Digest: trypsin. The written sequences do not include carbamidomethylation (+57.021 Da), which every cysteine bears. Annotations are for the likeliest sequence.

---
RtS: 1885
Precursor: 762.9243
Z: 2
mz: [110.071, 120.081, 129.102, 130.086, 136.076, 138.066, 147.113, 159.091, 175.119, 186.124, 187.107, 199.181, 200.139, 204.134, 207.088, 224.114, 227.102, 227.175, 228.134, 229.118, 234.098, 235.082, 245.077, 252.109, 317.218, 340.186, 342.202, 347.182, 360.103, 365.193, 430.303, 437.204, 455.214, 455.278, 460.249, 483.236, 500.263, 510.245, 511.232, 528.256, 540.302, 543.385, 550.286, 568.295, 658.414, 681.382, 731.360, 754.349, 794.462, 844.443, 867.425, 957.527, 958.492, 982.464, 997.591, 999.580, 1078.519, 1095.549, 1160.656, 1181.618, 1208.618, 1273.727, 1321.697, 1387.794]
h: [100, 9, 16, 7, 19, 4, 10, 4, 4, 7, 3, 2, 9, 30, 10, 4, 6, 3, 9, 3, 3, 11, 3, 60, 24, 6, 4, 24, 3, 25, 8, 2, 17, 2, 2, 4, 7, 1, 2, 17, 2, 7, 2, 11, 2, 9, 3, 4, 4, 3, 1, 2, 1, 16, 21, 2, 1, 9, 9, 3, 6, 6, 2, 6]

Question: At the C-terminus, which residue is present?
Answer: Lysine [K].

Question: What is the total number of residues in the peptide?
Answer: 13 amino acid residues.

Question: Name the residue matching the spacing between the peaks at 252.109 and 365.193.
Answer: It works out to 113.084, which fits leucine or isoleucine (L/I) (residue mass 113.084).

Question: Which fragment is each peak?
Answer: 110.071 = immonium H; 129.102 = y1-H2O+; 130.086 = y1-NH3+; 136.076 = immonium Y; 147.113 = y1+; 186.124 = y2-H2O+; 187.107 = y2-NH3+; 199.181 = int(LI-CO); 200.139 = int(NI-CO); 204.134 = y2+; 224.114 = a2+; 227.102 = int(PE); 227.175 = int(LI); 228.134 = int(NI); 229.118 = int(ID); 234.098 = b2-H2O+; 235.082 = b2-NH3+; 252.109 = b2+; 317.218 = y3+; 340.186 = int(PEI); 342.202 = int(IDL); 347.182 = b3-H2O+; 365.193 = b3+; 430.303 = y4+; 455.214 = int(PEID); 500.263 = a4+; 510.245 = b4-H2O+; 511.232 = b4-NH3+; 528.256 = b4+; 543.385 = y5+; 568.295 = int(PEIDL); 658.414 = y6+; 681.382 = int(PEIDLI); 754.349 = b6+; 867.425 = b7+; 982.464 = b8+; 997.591 = y9+; 1078.519 = b9-NH3+; 1095.549 = b9+; 1160.656 = y10+; 1208.618 = b10+; 1273.727 = y11+; 1321.697 = b11+; 1387.794 = y12+

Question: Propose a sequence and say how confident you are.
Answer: HNIYPEIDLILGK
Match confidence: very strong
Alternatives: none close

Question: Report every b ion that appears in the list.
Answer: b2, b3, b4, b6, b7, b8, b9, b10 and b11.

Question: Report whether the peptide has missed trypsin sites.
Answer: Missed sites: 0.